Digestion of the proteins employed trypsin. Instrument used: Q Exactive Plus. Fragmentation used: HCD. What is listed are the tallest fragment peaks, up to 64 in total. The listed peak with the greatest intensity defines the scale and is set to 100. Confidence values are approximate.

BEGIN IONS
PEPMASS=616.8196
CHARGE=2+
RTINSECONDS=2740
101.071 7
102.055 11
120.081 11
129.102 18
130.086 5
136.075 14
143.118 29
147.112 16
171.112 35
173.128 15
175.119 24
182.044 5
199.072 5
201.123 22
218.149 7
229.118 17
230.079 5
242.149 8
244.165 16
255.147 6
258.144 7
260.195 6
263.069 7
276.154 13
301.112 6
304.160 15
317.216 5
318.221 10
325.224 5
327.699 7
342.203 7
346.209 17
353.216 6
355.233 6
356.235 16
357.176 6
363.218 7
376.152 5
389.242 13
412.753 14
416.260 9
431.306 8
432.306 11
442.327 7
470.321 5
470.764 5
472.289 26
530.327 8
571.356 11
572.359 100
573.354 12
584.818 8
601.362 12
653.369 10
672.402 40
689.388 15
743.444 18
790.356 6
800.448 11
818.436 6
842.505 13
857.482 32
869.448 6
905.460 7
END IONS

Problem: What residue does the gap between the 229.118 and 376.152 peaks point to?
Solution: Gap: 147.034 | Match: methionine (M) with oxidation | Residue mass: 147.035

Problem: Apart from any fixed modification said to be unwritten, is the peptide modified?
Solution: Yes. Modification entry: oxidation on M3.

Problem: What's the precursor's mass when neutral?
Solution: Neutral mass = 2 × (m/z − 1.00728) = 1231.625 Da.

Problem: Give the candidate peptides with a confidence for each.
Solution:
* IDM[Oxidation]GGAAAAIGAAK	near certain, 99%

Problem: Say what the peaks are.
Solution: y1-H2O+ = 129.102 | y1-NH3+ = 130.086 | y1+ = 147.112 | a2+ = 201.123 | y2+ = 218.149 | b2+ = 229.118 | internal-AIG = 242.149 | y4+ = 346.209 | b3+ = 376.152 | y6+ = 530.327 | parent-CH4SO++ = 584.818 | y7+ = 601.362 | y8+ = 672.402 | y9+ = 743.444 | y11+ = 857.482

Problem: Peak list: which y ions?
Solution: y1, y2, y4, y6, y7, y8, y9 and y11.

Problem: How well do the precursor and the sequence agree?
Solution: Theoretical m/z = 616.8188, thus error = +1.3 ppm.

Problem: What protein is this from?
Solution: Cytosol aminopeptidase domain-containing protein (AXG93_1154s2100, A0A176WSD8), residues 616 to 629; the same sequence is also encoded elsewhere (other genes: 1).

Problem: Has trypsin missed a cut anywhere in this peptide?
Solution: There are none.